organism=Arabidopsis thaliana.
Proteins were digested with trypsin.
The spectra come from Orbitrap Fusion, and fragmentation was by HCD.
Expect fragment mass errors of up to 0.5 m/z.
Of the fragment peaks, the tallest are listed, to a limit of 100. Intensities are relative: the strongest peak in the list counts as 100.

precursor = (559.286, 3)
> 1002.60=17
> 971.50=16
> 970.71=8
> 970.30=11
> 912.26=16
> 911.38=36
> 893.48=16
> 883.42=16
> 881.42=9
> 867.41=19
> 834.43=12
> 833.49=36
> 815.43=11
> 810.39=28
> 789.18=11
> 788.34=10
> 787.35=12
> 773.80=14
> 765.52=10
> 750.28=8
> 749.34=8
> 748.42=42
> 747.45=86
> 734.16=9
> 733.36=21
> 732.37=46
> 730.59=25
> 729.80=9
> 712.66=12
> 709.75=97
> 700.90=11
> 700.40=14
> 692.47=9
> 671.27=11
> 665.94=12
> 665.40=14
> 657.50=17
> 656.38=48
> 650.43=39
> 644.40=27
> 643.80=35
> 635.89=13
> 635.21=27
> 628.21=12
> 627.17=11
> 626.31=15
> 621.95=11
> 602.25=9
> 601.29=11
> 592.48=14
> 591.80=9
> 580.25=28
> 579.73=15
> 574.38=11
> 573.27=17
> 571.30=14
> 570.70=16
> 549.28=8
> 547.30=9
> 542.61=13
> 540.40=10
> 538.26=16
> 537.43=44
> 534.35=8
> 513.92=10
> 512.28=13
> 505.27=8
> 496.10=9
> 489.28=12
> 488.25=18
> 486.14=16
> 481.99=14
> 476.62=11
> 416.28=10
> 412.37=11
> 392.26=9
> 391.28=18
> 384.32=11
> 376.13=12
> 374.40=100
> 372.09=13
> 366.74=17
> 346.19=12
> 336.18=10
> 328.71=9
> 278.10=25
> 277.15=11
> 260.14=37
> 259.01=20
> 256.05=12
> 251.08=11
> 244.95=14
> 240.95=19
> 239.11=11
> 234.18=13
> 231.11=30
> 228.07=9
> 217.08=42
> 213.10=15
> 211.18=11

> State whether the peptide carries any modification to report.
No, nothing to report.

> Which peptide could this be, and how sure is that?
EEMQRPGTPLYNIK
Confidence: almost certain

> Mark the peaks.
y3 at 374.40, y12(2+) at 709.75, y6 at 747.45, b5-H2O at 656.38, y4 at 537.43, y6 isotope at 748.42, y5 at 650.43, y2 at 260.14, y11(2+) at 643.80, a2 at 231.11, b2 at 259.01, b5-H2O isotope at 657.50, y9 at 1002.60, y4 isotope at 538.26, b9(2+) at 513.92

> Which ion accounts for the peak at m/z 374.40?
Peak at m/z 374.40, assigned y3: the last 3 residues (NIK), charge 1+.